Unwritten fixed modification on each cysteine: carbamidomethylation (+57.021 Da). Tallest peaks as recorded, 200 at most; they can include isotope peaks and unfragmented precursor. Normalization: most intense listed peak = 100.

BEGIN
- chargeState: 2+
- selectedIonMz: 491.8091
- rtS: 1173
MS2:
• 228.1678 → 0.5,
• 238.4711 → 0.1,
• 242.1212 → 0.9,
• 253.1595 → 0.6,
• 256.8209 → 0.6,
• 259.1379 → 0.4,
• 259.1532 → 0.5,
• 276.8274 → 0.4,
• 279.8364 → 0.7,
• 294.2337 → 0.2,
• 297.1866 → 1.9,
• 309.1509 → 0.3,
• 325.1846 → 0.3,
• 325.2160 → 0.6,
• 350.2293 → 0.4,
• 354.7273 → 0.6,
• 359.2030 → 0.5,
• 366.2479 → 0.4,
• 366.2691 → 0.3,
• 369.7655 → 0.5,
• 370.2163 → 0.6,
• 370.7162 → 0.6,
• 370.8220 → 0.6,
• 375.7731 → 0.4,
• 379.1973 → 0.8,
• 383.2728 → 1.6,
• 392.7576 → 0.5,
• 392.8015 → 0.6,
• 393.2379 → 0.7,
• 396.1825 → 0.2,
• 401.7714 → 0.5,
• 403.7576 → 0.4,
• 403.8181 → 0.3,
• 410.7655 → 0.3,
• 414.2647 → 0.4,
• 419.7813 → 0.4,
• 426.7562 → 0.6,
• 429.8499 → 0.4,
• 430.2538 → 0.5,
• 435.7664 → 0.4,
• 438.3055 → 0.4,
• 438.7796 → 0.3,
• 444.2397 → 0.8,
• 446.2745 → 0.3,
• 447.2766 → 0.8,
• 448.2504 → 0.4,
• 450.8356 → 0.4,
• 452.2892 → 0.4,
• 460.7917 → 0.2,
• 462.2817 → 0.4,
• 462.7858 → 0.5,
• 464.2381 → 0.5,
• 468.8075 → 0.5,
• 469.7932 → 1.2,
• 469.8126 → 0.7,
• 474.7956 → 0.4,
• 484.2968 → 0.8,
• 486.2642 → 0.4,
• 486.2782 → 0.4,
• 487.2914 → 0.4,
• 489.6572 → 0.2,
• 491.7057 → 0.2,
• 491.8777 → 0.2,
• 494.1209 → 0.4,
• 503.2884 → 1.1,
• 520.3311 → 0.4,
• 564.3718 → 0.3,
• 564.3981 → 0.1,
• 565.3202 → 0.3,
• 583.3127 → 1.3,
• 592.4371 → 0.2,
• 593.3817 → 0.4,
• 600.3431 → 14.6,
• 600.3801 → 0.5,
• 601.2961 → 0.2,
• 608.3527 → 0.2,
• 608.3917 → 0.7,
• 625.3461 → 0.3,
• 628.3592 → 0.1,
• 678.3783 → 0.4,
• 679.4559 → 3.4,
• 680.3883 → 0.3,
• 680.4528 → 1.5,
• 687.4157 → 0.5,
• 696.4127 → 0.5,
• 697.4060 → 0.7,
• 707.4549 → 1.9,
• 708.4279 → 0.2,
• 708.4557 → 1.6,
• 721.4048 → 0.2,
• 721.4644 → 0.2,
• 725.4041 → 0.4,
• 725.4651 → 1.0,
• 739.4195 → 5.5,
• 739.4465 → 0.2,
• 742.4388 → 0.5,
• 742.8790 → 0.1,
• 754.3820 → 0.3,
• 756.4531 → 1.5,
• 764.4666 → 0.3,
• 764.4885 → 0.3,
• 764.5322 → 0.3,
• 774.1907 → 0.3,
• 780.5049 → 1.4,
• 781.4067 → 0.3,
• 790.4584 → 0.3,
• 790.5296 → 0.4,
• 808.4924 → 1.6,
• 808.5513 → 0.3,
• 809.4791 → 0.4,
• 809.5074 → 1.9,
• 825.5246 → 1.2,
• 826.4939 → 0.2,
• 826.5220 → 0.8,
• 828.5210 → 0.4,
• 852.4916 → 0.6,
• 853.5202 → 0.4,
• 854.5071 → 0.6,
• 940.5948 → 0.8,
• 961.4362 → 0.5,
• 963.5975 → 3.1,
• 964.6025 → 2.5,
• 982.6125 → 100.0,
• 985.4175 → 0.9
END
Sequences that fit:
1) LLRPGAVTR, 0.99
PTMs: none
Formula: C43H79N15O11
Intensity explained: 73%
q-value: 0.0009
From protein: Threonylcarbamoyl-AMP synthase (CCNA_03501, A0A0H3CDG1)
Residues the ladder does not order: none
Marked peaks: 259.14 (y2-NH3) | 325.18 (int. PGAV) | 366.25 (b3-NH3) | 370.22 (y7-NH3++) | 370.72 (y7-NH3++ isotope) | 383.27 (b3) | 426.76 (y8-NH3++) | 446.27 (y4) | 486.26 (y5-NH3) | 503.29 (y5) | 583.31 (y6-NH3) | 600.34 (y6) | 608.39 (b6) | 679.46 (a7) | 680.45 (a7 isotope) | 707.45 (b7) | 708.46 (b7 isotope) | 739.42 (y7-NH3) | 756.45 (y7) | 780.50 (a8) | 808.49 (b8) | 852.49 (y8-NH3) | 982.61 (prec)

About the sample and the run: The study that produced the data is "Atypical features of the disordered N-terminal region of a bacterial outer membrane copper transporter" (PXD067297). Origin (species): Caulobacter vibrioides NA1000. Recorded for this sample: strain: NA1000; medium: PYE. Proteolysis was carried out with trypsin. The mass spectrometer was timsTOF Pro.